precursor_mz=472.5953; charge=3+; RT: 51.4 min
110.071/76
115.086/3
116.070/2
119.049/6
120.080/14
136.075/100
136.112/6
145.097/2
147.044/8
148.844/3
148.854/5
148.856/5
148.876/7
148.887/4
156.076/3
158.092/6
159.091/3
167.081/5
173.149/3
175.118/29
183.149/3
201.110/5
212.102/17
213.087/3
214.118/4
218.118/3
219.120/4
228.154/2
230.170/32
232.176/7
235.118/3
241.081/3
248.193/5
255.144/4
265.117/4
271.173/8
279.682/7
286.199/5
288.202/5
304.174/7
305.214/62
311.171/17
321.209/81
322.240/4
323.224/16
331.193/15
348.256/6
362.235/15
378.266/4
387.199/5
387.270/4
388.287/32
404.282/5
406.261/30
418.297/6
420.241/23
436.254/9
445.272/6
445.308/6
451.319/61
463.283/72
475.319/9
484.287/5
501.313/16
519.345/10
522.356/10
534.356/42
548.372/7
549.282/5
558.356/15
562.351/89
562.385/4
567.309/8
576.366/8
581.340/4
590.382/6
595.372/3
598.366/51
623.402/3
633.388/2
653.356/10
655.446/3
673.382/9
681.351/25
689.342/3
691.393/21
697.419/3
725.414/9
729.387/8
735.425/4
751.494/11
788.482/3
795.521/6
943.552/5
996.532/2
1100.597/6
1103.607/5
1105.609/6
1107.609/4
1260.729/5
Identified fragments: 175.118 [y1]; 288.202 [y2]; 387.270 [y3]; 501.313 [y4]; 598.366 [y5]; 735.425 [y6]; 996.532 [y8]; 420.241 [b1]; 567.309 [b2]; 681.351 [b3]; 158.092 [y1-NH3]; 271.173 [y2-NH3]; 484.287 [y4-NH3]; 581.340 [y5-NH3]; 653.356 [a3]; 311.171 [internal PNV]; 110.071 [imm(H)]; 120.080 [imm(F)]; 305.214 [cleaved tag]
Suggested sequence: [+304.2071]-DFNHPNVIR
Conf.: very strong
Alternative assignments: none found
Modifications: a TMTpro tag on the N-terminus
Calculated mass: 1414.7642 Da
Bond coverage: 8 of 8
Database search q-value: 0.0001
Precursor neutral mass: 1414.764 Da
Order taken from the database: none

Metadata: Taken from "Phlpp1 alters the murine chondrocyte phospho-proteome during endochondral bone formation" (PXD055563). The sample originates from Mus musculus. The sample: material: chondrocytes; extract: total protein (unenriched); fraction: 12. Protease: trypsin. Spectrometer: Orbitrap Fusion Lumos.